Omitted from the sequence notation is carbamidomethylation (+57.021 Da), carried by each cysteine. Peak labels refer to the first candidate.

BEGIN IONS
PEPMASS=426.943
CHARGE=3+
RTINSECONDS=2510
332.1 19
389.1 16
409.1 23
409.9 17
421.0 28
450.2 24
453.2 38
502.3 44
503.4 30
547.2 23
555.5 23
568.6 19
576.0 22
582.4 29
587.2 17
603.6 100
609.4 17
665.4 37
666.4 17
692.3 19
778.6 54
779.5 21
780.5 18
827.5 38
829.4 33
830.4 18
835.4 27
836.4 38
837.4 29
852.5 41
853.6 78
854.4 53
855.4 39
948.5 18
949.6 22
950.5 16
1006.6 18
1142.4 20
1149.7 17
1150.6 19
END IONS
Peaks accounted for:
582.4	y5
453.2	z4
665.4	z6 +VI
778.6	z7 +I
948.5	z9 +GI
603.6	z12^2 +LSG
332.1	c4
389.1	c5 +G
502.3	c6 +I
827.5	c9 +IVI
1149.7	c12 +KPP
421.0	p-H2O^3
Leading candidate: GLSGGIIVIKPPK [confident, 99%]
Modifications: none | Molecular formula: C60H107N15O15 | Monoisotopic mass: 1277.8071 Da | Explained intensity: 37% | Backbone bonds with an ion: 8 of 12 | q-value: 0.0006 | Protein's organism: Saccharomyces cerevisiae | Precursor neutral mass: 1277.807 Da

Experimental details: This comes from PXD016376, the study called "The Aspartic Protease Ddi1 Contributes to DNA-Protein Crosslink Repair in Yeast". Sample species: Saccharomyces cerevisiae. Conditions of this sample: material: chromatin fraction. Proteolytic enzyme: trypsin. The peptide ions were fragmented by EThcD; the mass spectrometer was Orbitrap Fusion. Low-resolution MS/MS; allow 0.5 m/z on fragment masses.